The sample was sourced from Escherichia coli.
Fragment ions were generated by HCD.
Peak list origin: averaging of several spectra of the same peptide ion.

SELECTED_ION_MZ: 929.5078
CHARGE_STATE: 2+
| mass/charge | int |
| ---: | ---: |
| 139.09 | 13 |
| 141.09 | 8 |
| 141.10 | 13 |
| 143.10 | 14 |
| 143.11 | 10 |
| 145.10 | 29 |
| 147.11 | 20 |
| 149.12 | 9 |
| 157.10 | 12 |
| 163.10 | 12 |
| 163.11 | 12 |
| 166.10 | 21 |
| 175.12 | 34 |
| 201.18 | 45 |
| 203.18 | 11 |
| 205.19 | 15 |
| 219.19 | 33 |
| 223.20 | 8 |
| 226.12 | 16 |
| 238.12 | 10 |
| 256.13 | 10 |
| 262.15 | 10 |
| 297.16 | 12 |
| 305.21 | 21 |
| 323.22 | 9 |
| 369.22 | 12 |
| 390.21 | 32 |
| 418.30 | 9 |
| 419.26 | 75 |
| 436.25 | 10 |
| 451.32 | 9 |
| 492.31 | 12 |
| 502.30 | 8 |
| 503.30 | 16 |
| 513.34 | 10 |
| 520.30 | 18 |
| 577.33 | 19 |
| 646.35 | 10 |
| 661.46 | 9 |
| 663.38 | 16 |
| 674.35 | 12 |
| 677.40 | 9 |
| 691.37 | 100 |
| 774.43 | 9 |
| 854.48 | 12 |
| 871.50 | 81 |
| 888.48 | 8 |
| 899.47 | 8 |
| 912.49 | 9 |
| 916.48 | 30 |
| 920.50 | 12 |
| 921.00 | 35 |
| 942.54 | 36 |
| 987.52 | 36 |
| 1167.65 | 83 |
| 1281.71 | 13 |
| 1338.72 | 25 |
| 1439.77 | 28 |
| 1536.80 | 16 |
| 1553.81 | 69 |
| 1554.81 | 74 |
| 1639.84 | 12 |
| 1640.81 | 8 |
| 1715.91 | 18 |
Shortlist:
  [+304.2054]-NTGNPQAPGTLIGASR	high
Bonds covered: 10 of 15
Protein: Bifunctional aspartokinase/homoserine dehydrogenase 1 (thrA, P00561)
Location: 284-299
Organism: Escherichia coli
Peak identities:
175.12	y1
262.15	y2
390.21	y4
503.30	y5
871.50	y9
436.25	y9 2+
942.54	y10
1167.65	y12
1281.71	y13
1338.72	y14
1439.77	y15
419.26	b1
520.30	b2
577.33	b3
691.37	b4
916.48	b6
987.52	b7
854.48	y9-NH3
502.30	b2-H2O
674.35	b4-NH3
899.47	b6-NH3
492.31	a2
663.38	a4
888.48	a6
920.50	parent-H2O 2+
921.00	parent-NH3 2+
226.12	internal-PQ
238.12	internal-PGT-H2O
256.13	internal-PGT
297.16	internal-PQA
369.22	internal-PGTL
305.21	cleaved tag